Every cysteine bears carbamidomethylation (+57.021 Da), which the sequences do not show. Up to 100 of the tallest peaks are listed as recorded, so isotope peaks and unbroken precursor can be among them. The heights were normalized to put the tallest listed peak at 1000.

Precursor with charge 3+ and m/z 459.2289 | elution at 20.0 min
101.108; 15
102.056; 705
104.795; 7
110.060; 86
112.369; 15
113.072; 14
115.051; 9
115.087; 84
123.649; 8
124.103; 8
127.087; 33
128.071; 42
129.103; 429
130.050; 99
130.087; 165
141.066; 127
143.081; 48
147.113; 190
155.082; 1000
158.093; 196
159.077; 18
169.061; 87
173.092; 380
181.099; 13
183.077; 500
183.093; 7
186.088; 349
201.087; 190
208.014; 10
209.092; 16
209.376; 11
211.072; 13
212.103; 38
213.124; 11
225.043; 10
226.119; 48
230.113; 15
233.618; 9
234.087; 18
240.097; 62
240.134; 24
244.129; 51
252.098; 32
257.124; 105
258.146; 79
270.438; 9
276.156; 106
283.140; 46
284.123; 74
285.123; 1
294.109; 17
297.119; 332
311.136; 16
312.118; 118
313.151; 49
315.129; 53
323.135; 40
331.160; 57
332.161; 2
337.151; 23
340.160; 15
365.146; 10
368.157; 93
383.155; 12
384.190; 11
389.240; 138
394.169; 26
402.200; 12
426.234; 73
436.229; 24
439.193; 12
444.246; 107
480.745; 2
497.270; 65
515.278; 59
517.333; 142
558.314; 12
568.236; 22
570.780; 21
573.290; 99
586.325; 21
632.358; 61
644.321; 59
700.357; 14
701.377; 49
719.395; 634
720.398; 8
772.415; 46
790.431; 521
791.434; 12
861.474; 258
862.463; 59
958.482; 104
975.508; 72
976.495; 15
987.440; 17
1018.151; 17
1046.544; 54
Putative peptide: EAEANAASDKLEK
Confidence: near certain
Modifications: none
Calculated mass: 1374.6627 Da
Error: +1.6 ppm
Share of listed intensity explained: 72%
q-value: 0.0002
Protein match: Chaperone protein DnaK (dnaK, S6A8V5)
Order not fixed by the main ion series: E1-A2
Annotation: 147.113 (y1), 276.156 (y2), 389.240 (y3), 517.333 (y4), 632.358 (y5), 719.395 (y6), 790.431 (y7), 861.474 (y8), 975.508 (y9), 1046.544 (y10), 201.087 (b2), 987.440 (b10), 129.103 (y1-H2O), 130.087 (y1-NH3), 258.146 (y2-H2O), 701.377 (y6-H2O), 772.415 (y7-H2O), 958.482 (y9-NH3), 183.077 (b2-H2O), 312.118 (b3-H2O), 383.155 (b4-H2O), 568.236 (b6-H2O), 102.056 (a1), 173.092 (a2), 115.087 (AA-CO internal), 141.066 (AS-H2O internal), 143.081 (AA internal), 158.093 (AN-CO internal), 159.077 (AS internal), 186.088 (AN internal), 212.103 (AAS-H2O internal), 230.113 (AAS internal), 244.129 (DK internal), 257.124 (ANA internal), 297.119 (EAN-H2O internal), 313.151 (SDK-H2O internal), 315.129 (EAN internal), 331.160 (SDK internal), 402.200 (ASDK internal), 444.246 (SDKL internal), 101.108 (immonium K), 332.161 (SDK internal isotope), 720.398 (y6 isotope), 791.434 (y7 isotope)

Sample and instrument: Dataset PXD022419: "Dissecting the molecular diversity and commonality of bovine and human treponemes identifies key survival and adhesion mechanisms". Sample details: organism: Treponema pedis; material: cell pellet. The sample was digested using trypsin. The spectra were recorded on Q Exactive.